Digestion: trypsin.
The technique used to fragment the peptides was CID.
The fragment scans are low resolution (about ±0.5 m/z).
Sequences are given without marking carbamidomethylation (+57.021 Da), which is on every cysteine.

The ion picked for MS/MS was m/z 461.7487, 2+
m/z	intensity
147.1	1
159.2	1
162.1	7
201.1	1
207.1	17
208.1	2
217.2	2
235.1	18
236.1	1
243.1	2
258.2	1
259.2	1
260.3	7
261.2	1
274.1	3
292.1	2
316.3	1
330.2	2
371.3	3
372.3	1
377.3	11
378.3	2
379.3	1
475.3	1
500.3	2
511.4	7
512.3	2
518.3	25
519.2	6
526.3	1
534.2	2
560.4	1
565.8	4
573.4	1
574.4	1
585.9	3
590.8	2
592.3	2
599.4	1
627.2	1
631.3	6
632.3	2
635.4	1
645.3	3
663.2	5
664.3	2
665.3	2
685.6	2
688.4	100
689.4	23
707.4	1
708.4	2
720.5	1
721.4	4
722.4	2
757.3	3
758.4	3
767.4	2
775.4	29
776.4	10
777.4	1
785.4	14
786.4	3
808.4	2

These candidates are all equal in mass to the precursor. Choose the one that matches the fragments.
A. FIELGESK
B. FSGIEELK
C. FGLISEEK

B, that is, FSGIEELK. Tally of matched b and y ions: 6 for A, 12 for B and 4 for C.

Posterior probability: 99%
Peak labels:
y2	260.3
y4	518.3
y5	631.3
y6	688.4
y7	775.4
b2	235.1
b6	663.2
b7	776.4
y3-H2O	371.3
y7-H2O	757.3
b3-H2O	274.1
b6-H2O	645.3
a2	207.1
a4	377.3
y4+i	519.2
y5+i	632.3
b6+i	664.3
y6+i	689.4
b7+i	777.4